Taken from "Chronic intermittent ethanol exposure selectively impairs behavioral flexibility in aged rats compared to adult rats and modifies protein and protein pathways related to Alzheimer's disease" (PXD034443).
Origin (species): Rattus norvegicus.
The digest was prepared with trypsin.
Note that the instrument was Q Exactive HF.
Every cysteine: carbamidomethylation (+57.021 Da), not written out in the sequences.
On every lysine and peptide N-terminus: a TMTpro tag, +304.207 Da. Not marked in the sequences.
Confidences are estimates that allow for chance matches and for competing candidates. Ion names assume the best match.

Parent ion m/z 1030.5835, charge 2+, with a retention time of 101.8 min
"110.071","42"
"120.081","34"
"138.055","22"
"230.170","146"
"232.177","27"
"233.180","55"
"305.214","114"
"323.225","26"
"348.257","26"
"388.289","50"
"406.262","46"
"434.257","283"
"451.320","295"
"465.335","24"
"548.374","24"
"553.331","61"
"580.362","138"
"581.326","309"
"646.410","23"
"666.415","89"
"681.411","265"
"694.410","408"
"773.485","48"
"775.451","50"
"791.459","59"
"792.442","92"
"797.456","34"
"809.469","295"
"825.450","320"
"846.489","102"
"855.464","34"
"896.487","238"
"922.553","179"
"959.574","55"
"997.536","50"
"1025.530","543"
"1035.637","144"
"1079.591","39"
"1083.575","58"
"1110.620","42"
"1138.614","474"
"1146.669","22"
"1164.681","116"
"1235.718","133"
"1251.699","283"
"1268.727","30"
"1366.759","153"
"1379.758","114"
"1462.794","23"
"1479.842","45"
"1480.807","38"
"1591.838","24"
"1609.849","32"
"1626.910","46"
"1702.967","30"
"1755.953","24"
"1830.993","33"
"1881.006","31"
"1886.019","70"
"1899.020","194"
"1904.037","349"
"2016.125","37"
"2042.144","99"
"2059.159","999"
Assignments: 451.320 [y1 +K], 580.362 [y2 +E], 681.411 [y3 +T], 809.469 [y4 +Q], 922.553 [y5 +L], 1035.637 [y6 +L], 1164.681 [y7 +E], 1235.718 [y8 +A], 1366.759 [y9 +M], 1479.842 [y10 +I], 1626.910 [y11 +F], 434.257 [b1 +E], 581.326 [b2 +F], 694.410 [b3 +I], 825.450 [b4 +M], 896.487 [b5 +A], 1025.530 [b6 +E], 1138.614 [b7 +L], 1251.699 [b8 +L], 1379.758 [b9 +Q], 1480.807 [b10 +T], 1609.849 [b11 +E], 791.459 [y4-H2O], 792.442 [y4-NH3], 1146.669 [y7-H2O], 1462.794 [b10-H2O], 1591.838 [b11-H2O], 406.262 [a1], 553.331 [a2], 666.415 [a3], 797.456 [a4], 997.536 [a6], 1110.620 [a7], 120.081 [F immonium], 305.214 [cleaved tag]
Shortlist:
- EFIMAELLQTEK (confidence 0.55)
- EFIMAELIQTEK (confidence 0.40)